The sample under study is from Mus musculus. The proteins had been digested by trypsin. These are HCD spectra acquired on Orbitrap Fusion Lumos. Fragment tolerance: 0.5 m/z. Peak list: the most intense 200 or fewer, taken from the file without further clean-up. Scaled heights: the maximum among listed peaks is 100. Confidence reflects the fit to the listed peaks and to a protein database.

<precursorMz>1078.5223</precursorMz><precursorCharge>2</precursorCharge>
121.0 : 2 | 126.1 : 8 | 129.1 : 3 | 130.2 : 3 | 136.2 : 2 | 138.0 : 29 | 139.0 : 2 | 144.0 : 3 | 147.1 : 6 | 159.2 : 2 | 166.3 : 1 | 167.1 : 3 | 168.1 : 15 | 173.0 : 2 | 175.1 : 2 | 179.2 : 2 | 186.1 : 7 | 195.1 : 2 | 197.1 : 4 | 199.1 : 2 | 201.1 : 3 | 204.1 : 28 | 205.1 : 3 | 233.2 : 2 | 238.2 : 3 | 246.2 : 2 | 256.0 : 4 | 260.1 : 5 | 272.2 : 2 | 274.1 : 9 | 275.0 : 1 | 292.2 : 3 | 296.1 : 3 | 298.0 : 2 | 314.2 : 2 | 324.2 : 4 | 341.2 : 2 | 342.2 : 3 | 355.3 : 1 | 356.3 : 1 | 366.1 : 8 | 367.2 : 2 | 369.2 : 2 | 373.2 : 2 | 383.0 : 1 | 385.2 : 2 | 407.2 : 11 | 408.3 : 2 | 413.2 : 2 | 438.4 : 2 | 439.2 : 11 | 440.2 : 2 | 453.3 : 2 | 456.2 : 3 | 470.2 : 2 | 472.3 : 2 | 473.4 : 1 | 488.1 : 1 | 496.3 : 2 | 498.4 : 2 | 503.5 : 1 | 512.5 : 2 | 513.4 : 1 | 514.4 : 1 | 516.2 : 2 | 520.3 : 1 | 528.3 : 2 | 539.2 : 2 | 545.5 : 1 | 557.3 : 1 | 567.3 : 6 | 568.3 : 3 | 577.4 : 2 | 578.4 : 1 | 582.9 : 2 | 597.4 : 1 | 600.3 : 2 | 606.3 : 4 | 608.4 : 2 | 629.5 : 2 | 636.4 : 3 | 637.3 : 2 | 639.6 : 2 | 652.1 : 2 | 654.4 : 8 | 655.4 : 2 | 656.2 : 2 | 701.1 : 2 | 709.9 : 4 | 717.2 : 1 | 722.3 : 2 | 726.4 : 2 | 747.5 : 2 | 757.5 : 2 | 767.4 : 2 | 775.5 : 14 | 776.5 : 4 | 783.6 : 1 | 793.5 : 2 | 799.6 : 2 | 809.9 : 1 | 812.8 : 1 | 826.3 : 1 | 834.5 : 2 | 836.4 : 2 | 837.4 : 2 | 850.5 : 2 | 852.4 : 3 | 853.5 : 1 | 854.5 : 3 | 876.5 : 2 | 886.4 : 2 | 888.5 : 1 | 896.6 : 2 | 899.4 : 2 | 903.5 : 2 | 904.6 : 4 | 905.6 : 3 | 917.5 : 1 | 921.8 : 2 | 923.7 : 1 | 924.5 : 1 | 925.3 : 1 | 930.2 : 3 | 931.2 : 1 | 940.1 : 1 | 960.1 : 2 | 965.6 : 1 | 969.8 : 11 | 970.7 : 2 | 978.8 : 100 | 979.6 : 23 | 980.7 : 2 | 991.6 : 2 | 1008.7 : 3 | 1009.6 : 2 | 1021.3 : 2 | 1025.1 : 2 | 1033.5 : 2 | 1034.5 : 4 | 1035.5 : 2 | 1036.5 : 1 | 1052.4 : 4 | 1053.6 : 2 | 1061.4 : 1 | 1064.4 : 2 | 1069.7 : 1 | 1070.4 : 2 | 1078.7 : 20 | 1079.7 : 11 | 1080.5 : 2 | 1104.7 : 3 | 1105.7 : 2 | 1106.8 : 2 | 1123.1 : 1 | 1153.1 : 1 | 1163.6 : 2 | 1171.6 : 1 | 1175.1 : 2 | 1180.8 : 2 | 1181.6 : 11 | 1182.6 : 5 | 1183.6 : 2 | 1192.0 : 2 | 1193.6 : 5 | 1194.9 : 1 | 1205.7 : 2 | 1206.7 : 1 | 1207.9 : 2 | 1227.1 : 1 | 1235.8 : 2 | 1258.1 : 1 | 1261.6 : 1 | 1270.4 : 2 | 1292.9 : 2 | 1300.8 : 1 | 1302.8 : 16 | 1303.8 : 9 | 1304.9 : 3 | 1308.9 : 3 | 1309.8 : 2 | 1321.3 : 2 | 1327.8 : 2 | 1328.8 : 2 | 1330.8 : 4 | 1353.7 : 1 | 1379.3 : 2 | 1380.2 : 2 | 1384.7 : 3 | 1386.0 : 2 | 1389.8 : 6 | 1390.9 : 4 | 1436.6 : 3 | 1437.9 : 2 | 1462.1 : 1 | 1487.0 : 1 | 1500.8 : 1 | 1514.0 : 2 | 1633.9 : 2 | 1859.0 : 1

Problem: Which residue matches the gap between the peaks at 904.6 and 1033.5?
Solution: The distance between the peaks is 128.9, which fits the residue mass of glutamate (E), 129.0.

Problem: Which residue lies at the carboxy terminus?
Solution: Lysine, K.

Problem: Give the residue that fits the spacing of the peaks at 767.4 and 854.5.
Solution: The separation is 87.1, consistent with serine (S) at residue mass 87.0.

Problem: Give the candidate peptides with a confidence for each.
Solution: EAPPEDQSPTAEEPTGIFLK
Reliability: 0.99

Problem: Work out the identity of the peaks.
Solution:
y1	147.1
y2	260.1
y3	407.2
y7	775.5
y8	904.6
y9	1033.5
y10	1104.7
y11	1205.7
y12	1302.8
y13	1389.8
y18++	978.8
b2	201.1
b7	767.4
b8	854.5
b10	1052.4
y1-H2O	129.1
y1-NH3	130.2
y8-H2O	886.4
y18-H2O++	969.8
b10-H2O	1034.5
y3 M+1	408.3
y7 M+1	776.5
b10-H2O M+1	1035.5
b10 M+1	1053.6
y10 M+1	1105.7
y11 M+1	1206.7
y12 M+1	1303.8
y13 M+1	1390.9

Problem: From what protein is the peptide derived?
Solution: Myosin-binding protein C, fast-type (Mybpc2, Q5XKE0), residues 33 to 52.

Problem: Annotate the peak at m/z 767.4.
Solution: The peak at m/z 767.4 belongs to b7, i.e. the first 7 residues (EAPPEDQ), charge 1+.

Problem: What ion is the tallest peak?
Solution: m/z 978.8 corresponds to y18++, i.e. the last 18 residues (PPEDQSPTAEEPTGIFLK), charge 2+.